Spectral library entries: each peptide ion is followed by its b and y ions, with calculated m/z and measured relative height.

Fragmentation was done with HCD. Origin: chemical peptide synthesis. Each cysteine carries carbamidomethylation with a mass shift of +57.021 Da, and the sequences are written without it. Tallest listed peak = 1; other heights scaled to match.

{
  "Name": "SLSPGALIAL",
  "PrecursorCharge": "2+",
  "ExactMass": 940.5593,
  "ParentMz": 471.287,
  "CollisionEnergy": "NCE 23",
  "peaks": [
  {"mz": 132.102, "intensity": 1.00, "label": "y1"},
  {"mz": 201.123, "intensity": 0.19, "label": "b2"},
  {"mz": 203.139, "intensity": 0.67, "label": "y2"},
  {"mz": 626.351, "intensity": 0.46, "label": "b7"},
  {"mz": 654.419, "intensity": 0.20, "label": "y7"},
  {"mz": 739.435, "intensity": 0.34, "label": "b8"},
  {"mz": 741.451, "intensity": 0.19, "label": "y8"},
  {"mz": 810.472, "intensity": 0.24, "label": "b9"}
]
}

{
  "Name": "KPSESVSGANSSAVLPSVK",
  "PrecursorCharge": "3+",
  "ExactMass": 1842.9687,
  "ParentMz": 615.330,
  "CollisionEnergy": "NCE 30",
  "peaks": [
  {"mz": 147.113, "intensity": 0.17, "label": "y1"},
  {"mz": 157.097, "intensity": 0.03, "label": "b3²⁺"},
  {"mz": 226.155, "intensity": 0.06, "label": "b2"},
  {"mz": 246.181, "intensity": 0.06, "label": "y2"},
  {"mz": 333.213, "intensity": 0.04, "label": "y3"},
  {"mz": 357.231, "intensity": 0.02, "label": "y7²⁺"},
  {"mz": 386.695, "intensity": 0.03, "label": "b8²⁺"},
  {"mz": 422.214, "intensity": 0.05, "label": "b9²⁺"},
  {"mz": 430.266, "intensity": 1.00, "label": "y4"},
  {"mz": 442.230, "intensity": 0.03, "label": "b4"},
  {"mz": 479.235, "intensity": 0.11, "label": "b10²⁺"},
  {"mz": 522.751, "intensity": 0.21, "label": "b11²⁺"},
  {"mz": 529.262, "intensity": 0.06, "label": "b5"},
  {"mz": 543.350, "intensity": 0.49, "label": "y5"},
  {"mz": 601.786, "intensity": 0.03, "label": "b13²⁺"},
  {"mz": 628.330, "intensity": 0.21, "label": "b6"},
  {"mz": 642.419, "intensity": 0.65, "label": "y6"},
  {"mz": 713.456, "intensity": 0.68, "label": "y7"},
  {"mz": 715.362, "intensity": 0.14, "label": "b7"},
  {"mz": 772.384, "intensity": 0.27, "label": "b8"},
  {"mz": 800.488, "intensity": 0.46, "label": "y8"},
  {"mz": 843.421, "intensity": 0.41, "label": "b9"},
  {"mz": 887.520, "intensity": 0.19, "label": "y9"},
  {"mz": 957.464, "intensity": 0.19, "label": "b10"},
  {"mz": 1001.563, "intensity": 0.08, "label": "y10"},
  {"mz": 1044.496, "intensity": 0.05, "label": "b11"},
  {"mz": 1202.565, "intensity": 0.04, "label": "b13"}
]
}

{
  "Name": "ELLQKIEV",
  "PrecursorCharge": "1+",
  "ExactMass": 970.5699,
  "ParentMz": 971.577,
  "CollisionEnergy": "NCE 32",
  "peaks": [
  {"mz": 243.134, "intensity": 0.74, "label": "b2"},
  {"mz": 247.129, "intensity": 0.02, "label": "y2"},
  {"mz": 356.218, "intensity": 0.38, "label": "b3"},
  {"mz": 360.213, "intensity": 0.02, "label": "y3"},
  {"mz": 484.277, "intensity": 0.35, "label": "b4"},
  {"mz": 488.308, "intensity": 0.48, "label": "y4"},
  {"mz": 612.372, "intensity": 0.29, "label": "b5"},
  {"mz": 616.366, "intensity": 0.14, "label": "y5"},
  {"mz": 725.456, "intensity": 1.00, "label": "b6"},
  {"mz": 729.451, "intensity": 0.06, "label": "y6"},
  {"mz": 854.498, "intensity": 0.33, "label": "b7"}
]
}

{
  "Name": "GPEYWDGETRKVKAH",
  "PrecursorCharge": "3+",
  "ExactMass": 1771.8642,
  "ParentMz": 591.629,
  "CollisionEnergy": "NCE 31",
  "peaks": [
  {"mz": 155.081, "intensity": 0.35, "label": "b2"},
  {"mz": 156.077, "intensity": 0.81, "label": "y1"},
  {"mz": 227.114, "intensity": 0.10, "label": "y2"},
  {"mz": 284.124, "intensity": 0.48, "label": "b3"},
  {"mz": 355.209, "intensity": 0.04, "label": "y3"},
  {"mz": 420.264, "intensity": 0.10, "label": "y7²⁺"},
  {"mz": 447.187, "intensity": 0.08, "label": "b4"},
  {"mz": 513.296, "intensity": 0.38, "label": "y9²⁺"},
  {"mz": 570.810, "intensity": 0.54, "label": "y10²⁺"},
  {"mz": 633.267, "intensity": 0.07, "label": "b5"},
  {"mz": 663.849, "intensity": 1.00, "label": "y11²⁺"},
  {"mz": 745.381, "intensity": 0.69, "label": "y12²⁺"},
  {"mz": 809.902, "intensity": 0.50, "label": "y13²⁺"}
]
}